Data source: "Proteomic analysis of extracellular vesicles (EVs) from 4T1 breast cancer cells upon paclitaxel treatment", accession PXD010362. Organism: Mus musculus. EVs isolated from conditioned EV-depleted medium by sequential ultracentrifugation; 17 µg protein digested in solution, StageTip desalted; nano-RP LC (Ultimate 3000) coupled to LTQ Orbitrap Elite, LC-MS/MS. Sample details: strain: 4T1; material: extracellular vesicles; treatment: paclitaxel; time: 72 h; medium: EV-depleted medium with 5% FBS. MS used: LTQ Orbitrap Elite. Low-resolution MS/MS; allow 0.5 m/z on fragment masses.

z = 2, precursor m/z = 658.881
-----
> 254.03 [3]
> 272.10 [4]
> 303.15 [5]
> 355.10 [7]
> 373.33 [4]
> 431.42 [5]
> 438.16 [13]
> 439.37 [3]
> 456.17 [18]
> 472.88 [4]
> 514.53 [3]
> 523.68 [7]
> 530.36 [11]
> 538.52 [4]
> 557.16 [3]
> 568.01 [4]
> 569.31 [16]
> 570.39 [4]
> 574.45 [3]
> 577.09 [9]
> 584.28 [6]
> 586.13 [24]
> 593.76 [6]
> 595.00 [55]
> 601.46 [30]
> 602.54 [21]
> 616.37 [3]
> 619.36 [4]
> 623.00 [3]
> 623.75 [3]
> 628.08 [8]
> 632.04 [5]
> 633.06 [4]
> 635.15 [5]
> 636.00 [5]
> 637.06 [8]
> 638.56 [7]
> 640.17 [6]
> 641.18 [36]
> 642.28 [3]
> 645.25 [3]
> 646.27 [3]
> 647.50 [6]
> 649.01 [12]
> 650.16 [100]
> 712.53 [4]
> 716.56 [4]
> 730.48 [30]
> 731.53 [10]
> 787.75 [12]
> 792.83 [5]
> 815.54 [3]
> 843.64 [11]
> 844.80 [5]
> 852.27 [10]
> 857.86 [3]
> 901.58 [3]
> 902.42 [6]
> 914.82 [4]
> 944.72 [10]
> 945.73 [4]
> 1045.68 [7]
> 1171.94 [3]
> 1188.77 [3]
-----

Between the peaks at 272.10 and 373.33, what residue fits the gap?
The residue matching the gap of 101.23 is threonine (T), residue mass 101.05.

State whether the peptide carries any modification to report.
Yes - acetylation on the N-terminus.

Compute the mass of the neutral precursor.
Applying (m/z − 1.00728) × 2 yields 1315.747 Da.

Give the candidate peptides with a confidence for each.
- [Acetyl]-AGTTTIEAVKRK (prob. 0.99)

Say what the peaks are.
parent-H2O++ 650.16
y5 601.46
y6 730.48
b11++ 586.13
b5-H2O 456.17
b6-H2O 569.31
y7 843.64
y4 530.36
y6 13C 731.53
y8 944.72
b4-H2O 355.10
y9 1045.68
y2 303.15
y7 13C 844.80
y3 431.42
y6-H2O 712.53
b7 716.56
y8++ 472.88
b6-H2O 13C 570.39
b3 272.10
b4 373.33
y8 13C 945.73
b3-H2O 254.03

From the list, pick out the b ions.
b3, b4, b7 and b11.

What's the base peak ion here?
What appears at m/z 650.16 is parent-H2O++, namely the whole peptide after loss of water.

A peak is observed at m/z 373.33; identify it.
m/z: 373.33 | Ion: b4 | Description: the first 4 residues (AGTT), charge 1+

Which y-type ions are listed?
y2, y3, y4, y5, y6, y7, y8 and y9.